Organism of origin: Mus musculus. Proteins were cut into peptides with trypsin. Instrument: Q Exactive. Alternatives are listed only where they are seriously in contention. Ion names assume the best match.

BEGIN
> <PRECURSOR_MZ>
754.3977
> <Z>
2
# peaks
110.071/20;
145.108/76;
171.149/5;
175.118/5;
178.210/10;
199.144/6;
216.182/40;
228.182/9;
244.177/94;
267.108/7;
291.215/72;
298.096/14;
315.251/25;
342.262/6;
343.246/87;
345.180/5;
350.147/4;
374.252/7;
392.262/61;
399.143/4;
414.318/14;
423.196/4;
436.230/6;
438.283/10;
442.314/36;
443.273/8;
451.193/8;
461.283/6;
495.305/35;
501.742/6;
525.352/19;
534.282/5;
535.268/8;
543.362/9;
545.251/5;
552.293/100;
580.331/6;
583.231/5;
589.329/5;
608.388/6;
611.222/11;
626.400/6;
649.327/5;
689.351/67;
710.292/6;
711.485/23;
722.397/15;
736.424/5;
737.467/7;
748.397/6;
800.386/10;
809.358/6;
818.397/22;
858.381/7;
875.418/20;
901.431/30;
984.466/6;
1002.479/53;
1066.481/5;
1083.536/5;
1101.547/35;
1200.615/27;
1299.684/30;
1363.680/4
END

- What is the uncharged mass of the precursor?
  1506.781 Da; that is (m/z − 1.00728) times 2.

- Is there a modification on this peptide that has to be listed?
  Yes, the peptide has an iTRAQ 4-plex tag on the N-terminus, oxidation on M5, carbamidomethylation on C8 and an iTRAQ 4-plex tag on K10.

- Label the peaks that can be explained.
  y1 +K[+144.1021] 291.215 | y2 +T 392.262 | y3 +C[+57.0215] 552.293 | y4 +H 689.351 | y5 +E 818.397 | y7 +TM[+15.9949] 1066.481 | b1 +[+144.1021]-V 244.177 | b2 +V 343.246 | b3 +V 442.314 | b4 +T 543.362 | y2-H2O 374.252 | y3-H2O 534.282 | y3-NH3 535.268 | y5-H2O 800.386 | y6-CH4SO 901.431 | y7-CH4SO 1002.479 | y8-CH4SO 1101.547 | y9-CH4SO 1200.615 | b4-H2O 525.352 | b5-CH4SO 626.400 | a1 216.182 | a2 315.251 | a3 414.318 | parent-CH4SO++ 722.397 | VV-CO internal 171.149 | VV internal 199.144 | EH internal 267.108 | HC[+57.0215] internal 298.096 | HC[+57.0215]T internal 399.143 | immonium H 110.071 | cleaved tag 145.108

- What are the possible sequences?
  [+144.1021]-VVVTM[+15.9949]EHC[+57.0215]TK[+144.1021]
Probability: 99%

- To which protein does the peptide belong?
  Succinyl-CoA:3-ketoacid coenzyme A transferase 2A, mitochondrial (Oxct2a, Q9JJN4), residues 435 to 444; number of other genes with the same peptide: 1.

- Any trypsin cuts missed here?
  Zero.

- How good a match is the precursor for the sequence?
  Referenced to the computed m/z of 754.3962, the error is +2.0 ppm.